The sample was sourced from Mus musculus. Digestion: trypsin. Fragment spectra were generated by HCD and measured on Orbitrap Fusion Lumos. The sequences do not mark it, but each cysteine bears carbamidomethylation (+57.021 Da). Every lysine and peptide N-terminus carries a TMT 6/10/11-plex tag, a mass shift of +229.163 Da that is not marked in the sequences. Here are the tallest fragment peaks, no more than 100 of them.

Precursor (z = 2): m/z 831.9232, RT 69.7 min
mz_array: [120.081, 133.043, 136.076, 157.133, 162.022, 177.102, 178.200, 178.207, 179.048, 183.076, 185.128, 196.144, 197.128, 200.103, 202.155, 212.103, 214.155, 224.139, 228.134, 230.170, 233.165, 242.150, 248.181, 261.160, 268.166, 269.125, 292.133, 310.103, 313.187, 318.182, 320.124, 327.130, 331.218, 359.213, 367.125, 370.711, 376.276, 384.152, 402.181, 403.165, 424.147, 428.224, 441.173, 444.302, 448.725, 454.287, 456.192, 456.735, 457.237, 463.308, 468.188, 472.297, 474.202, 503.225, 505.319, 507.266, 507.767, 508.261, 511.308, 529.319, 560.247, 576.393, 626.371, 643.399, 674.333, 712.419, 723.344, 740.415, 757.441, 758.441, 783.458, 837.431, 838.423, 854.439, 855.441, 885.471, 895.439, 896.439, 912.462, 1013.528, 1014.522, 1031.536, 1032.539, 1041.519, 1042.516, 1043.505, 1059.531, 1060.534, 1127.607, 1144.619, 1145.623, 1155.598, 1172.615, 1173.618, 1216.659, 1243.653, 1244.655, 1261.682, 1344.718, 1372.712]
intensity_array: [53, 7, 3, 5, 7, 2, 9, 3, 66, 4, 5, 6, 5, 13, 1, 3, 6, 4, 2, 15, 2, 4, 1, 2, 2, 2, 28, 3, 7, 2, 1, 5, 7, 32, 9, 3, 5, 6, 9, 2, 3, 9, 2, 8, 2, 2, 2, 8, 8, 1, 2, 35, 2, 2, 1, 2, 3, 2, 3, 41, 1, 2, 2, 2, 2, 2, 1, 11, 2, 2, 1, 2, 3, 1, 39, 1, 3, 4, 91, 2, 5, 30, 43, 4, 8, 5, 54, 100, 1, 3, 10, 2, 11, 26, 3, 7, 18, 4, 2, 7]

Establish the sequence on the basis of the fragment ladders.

For precursor m/z 831.9232 and charge 2+: neutral mass 1661.832 Da.

Start at 1.007 (a proton) and follow the b series from the N-terminus:
b1 359.213: +358.206 = E with the terminal +229.16
b2 472.297: +113.084 = L/I
b3 529.319: +57.022 = G
b4 626.371: +97.052 = P
b5 740.415: +114.044 = N
b6 855.441: +115.026 = D
b7 912.462: +57.021 = G
b8 1059.531: +147.069 = F
b9 1172.615: +113.084 = L/I
b10 1243.653: +71.038 = A
Final b -> MH+ less water: 401.18 = a gap that this step does not resolve

Reading, N- to C-terminus: ELGPNDGFLA<gap 401.18> (unresolved stretches are given as masses). Read L as L or I.

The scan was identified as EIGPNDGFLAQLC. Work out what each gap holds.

401.18 Da is QLC(+57.02), whose residues add up to 401.173.
Its calculated mass is 1661.829 Da, and the precursor gives 1661.832.

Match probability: 0.99
Assigned peaks:
179.048: y(1)
292.133: y(2)
359.213: b(1)
472.297: b(2)
529.319: b(3)
626.371: b(4)
740.415: b(5)
855.441: b(6)
912.462: b(7)
1059.531: b(8)
1172.615: b(9)
1243.653: b(10)
402.181: y(3)-H2O
403.165: y(3)-NH3
474.202: y(4)-NH3
454.287: b(2)-H2O
511.308: b(3)-H2O
837.431: b(6)-H2O
895.439: b(7)-NH3
1041.519: b(8)-H2O
1155.598: b(9)-NH3
331.218: a(1)
444.302: a(2)
712.419: a(5)
1031.536: a(8)
1144.619: a(9)
157.133: int(LA-CO)
185.128: int(LA)
200.103: int(AQ)
212.103: int(PN)
214.155: int(QL-CO)
233.165: int(FL-CO)
242.150: int(QL)
261.160: int(FL)
268.166: int(IGP)
269.125: int(GPN)
313.187: int(LAQ)
318.182: int(GFL)
320.124: int(DGF)
327.130: int(PND)
384.152: int(GPND)
120.081: imm. F
133.043: imm. C(cam)
230.170: cleaved tag